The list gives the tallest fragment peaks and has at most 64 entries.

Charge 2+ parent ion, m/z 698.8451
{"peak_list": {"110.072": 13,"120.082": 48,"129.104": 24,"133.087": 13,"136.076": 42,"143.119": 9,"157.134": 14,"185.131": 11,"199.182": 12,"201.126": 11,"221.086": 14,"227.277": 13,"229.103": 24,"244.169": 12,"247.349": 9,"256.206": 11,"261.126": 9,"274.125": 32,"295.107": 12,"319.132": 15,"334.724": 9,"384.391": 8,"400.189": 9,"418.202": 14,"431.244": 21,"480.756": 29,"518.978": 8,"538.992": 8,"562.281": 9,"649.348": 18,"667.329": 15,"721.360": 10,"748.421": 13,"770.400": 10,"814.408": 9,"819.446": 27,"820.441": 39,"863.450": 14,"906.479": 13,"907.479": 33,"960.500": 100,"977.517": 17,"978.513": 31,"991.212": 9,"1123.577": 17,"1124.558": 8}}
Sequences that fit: {"AAMYPDVFAHFK": "99%"}
Modifications: none
Error: +7.9 ppm
Explained intensity: 48%
Backbone bonds with an ion: 6 of 11
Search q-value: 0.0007
Peptide ends: one end was not made by the enzyme
Residues whose order the peaks leave open: A1-M3, F8-A9, H10-K12
Annotated peaks: 110.072 is immonium H, 120.082 is immonium F, 129.104 is y1-H2O, 136.076 is immonium Y, 261.126 is YP internal, 274.125 is b3, 431.244 is y3, 480.756 is y8^2, 562.281 is y9^2, 649.348 is y5, 667.329 is PDVFAH internal, 748.421 is y6, 863.450 is y7, 960.500 is y8, 1123.577 is y9

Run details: The sample was sourced from Homo sapiens. Recorded for this sample: material: RNA pull-down eluate; treatment: bait: biotinylated sense HILPS RNA. enzyme=trypsin. The fragmentation method was HCD, and the measurements were made on Q Exactive.